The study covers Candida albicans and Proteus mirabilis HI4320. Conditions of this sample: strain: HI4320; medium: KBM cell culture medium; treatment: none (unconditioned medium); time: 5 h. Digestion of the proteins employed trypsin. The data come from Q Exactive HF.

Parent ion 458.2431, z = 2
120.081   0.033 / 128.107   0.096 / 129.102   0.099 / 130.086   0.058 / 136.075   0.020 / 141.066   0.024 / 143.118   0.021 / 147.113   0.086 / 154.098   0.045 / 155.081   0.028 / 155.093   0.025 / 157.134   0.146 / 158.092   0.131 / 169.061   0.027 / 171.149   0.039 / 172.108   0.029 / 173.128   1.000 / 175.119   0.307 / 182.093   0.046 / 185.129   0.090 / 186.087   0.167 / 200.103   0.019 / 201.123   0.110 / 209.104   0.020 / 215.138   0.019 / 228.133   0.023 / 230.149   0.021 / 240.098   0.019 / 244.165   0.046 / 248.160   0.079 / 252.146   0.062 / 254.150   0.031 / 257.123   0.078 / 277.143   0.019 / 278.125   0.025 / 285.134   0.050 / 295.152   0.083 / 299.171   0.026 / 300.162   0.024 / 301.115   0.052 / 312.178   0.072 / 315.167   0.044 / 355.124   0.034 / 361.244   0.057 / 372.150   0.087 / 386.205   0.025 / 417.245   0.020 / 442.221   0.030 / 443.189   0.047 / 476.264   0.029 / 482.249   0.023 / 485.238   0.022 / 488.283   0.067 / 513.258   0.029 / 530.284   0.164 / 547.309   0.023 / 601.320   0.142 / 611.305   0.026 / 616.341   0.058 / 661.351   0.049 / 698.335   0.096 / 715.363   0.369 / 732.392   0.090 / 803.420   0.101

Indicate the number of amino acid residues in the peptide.
8 residues.

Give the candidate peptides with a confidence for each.
SINAAFHR
How sure: confident
Could also be: none found

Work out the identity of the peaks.
120.08 is imm F; 158.09 is y1-NH3; 173.13 is a2; 175.12 is y1; 186.09 is internal NA; 201.12 is b2; 228.13 is internal IN; 257.12 is internal NAA; 285.13 is internal FH; 295.15 is y2-NH3; 299.17 is internal INA; 312.18 is y2; 315.17 is b3; 386.21 is b4; 442.22 is y3-NH3; 513.26 is y4-NH3; 530.28 is y4; 601.32 is y5; 698.34 is y6-NH3; 715.36 is y6
Probable co-eluting peptide: IAANADITK (2+), giving 147.11 is y1; 185.13 is b2; 248.16 is y2; 361.24 is y3; 547.31 is y5; 661.35 is y6; 732.39 is y7